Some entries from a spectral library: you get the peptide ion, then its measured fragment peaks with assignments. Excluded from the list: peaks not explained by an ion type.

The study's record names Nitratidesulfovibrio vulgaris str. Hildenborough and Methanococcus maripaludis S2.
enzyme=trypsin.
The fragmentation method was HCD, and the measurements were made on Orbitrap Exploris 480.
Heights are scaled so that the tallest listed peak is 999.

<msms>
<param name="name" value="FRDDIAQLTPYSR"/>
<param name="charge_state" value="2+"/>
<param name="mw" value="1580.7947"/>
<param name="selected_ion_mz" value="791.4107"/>
<productMz>120.0812 136.0762 175.1196 287.1510 419.2067 505.2425 517.2040 522.2696 534.2328 782.4036 782.9026 864.4630 935.5009 1048.5847 1060.5477 1163.6224 1278.6403</productMz>
<height>484 271 961 341 261 410 257 483 999 429 588 242 530 795 413 323 383</height>
<label>"F immonium" "Y immonium" "y1" "b2-17" "b3" "y4-17" "b4-17" "y4" "b4" "prec-18^2" "prec-17^2" "y7" "y8" "y9" "b9" "y10" "y11"</label>
</msms>
Confidence in the match: almost certain, 99%

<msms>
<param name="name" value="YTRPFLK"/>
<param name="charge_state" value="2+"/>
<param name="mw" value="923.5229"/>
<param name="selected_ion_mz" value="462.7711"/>
<productMz>101.1076 120.0812 129.1025 130.0864 136.0759 147.1130 237.1242 242.1875 245.1305 260.1971 265.1190 333.1745 381.2368 404.1919 421.2192 453.7632 504.3179 518.2764 637.3469 643.3963 648.3177 660.4191 665.3420 743.4542 744.4434 750.4304 761.4708 778.4241</productMz>
<height>34 72 841 562 656 752 103 34 49 144 40 48 46 38 247 98 119 31 351 70 40 172 999 38 102 895 423 905</height>
<label>"K immonium" "F immonium" "y1-18" "y1-17" "Y immonium" "y1" "a2" "y2-18" "int(PF)" "y2" "b2" "b5^2" "y6^2" "b3-17" "b3" "prec-18^2" "y4" "b4" "a5" "y5-17" "b5-17" "y5" "b5" "y6-18" "y6-17" "a6" "y6" "b6"</label>
</msms>
Confidence in the match: almost certain, 99%

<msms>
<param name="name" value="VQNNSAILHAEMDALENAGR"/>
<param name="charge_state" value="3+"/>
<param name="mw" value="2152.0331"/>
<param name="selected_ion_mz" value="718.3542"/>
<productMz>110.0717 175.1199 211.1085 228.1349 232.1416 657.3002 659.3559 730.3879 954.9548 963.4658 1018.9823 1105.5013 1176.5375 1313.6014</productMz>
<height>459 425 209 419 288 250 364 227 234 999 241 237 384 279</height>
<label>"H immonium" "y1" "b2-17" "b2" "y2" "y12^2" "y6" "y7" "y18-17^2" "y18^2" "y19-17^2" "y10" "y11" "y12"</label>
</msms>
Confidence in the match: almost certain, 99%

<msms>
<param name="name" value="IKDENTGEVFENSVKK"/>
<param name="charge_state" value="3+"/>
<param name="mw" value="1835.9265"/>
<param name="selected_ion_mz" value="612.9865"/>
<productMz>102.0553 120.0810 129.1024 130.0868 147.1130 187.0713 242.1869 245.0770 275.2084 277.1197 359.1190 370.6836 374.2757 426.2353 435.2035 435.6969 444.2095 461.3094 475.7701 568.8024 575.3530 600.2995 607.3120 619.3245 676.3498 686.3846 701.3481 704.3953 740.8685 758.3695 789.3771 789.8731 798.3828 833.4561 834.4412 851.4643 862.4320 869.4057 870.3879 887.4117 950.5334 986.4832 1079.5782 1136.5958 1237.6520</productMz>
<height>133 323 999 62 122 57 82 61 120 37 34 33 40 250 32 44 72 69 134 41 130 36 50 37 81 59 42 394 69 84 64 95 475 35 44 791 260 68 67 428 273 190 83 144 45</height>
<label>"E immonium" "F immonium" "y1-18" "y1-17" "y1" "int(GE)" "b2" "int(DE)" "y2" "int(FE)" "int(DEN)" "b7-18^2" "y3" "y7^2" "b8-18^2" "b8-17^2" "b8^2" "y4" "y8^2" "y10^2" "y5" "b5" "prec-17^3" "y11^2" "y12^2" "y6-18" "b6" "y6" "y13^2" "b7" "y14-18^2" "y14-17^2" "y14^2" "y7-18" "y7-17" "y7" "y15^2" "b8-18" "b8-17" "b8" "y8" "b9" "y9" "y10" "y11"</label>
</msms>
Confidence in the match: almost certain, 99%

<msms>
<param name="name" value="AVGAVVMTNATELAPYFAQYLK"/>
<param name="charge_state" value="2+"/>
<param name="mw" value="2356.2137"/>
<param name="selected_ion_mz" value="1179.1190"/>
<productMz>101.0716 120.0814 129.1028 136.0761 143.1186 147.1135 169.0988 171.1147 200.1410 228.1358 271.1793 299.1731 327.2055 370.2473 398.2416 423.2632 497.3114 551.3242 607.2924 622.3618 628.3525 769.4282 770.3589 914.4868 997.5276 1029.5460 1100.5870 1126.5732 1170.1213 1213.6588 1257.6489 1342.7140 1443.7531 1514.8159 1628.8396 1729.8906 1960.0166</productMz>
<height>94 293 574 489 103 101 144 92 103 261 90 496 141 175 580 93 278 91 106 162 112 122 103 130 117 999 578 115 86 278 125 232 353 199 159 231 117</height>
<label>"Q immonium" "F immonium" "y1-18" "Y immonium" "a2" "y1" "int(AP)" "b2" "a3" "b3" "a4" "b4" "int(VGAV)" "a5" "b5" "y3" "b6" "y4" "int(PYFAQ)" "y5" "b7" "y6" "int(PYFAQY)" "b10" "b11-18" "y8" "y9" "b12-18" "prec-18^2" "y10" "b13" "y11" "y12" "y13" "y14" "y15" "y17"</label>
</msms>
Confidence in the match: almost certain, 99%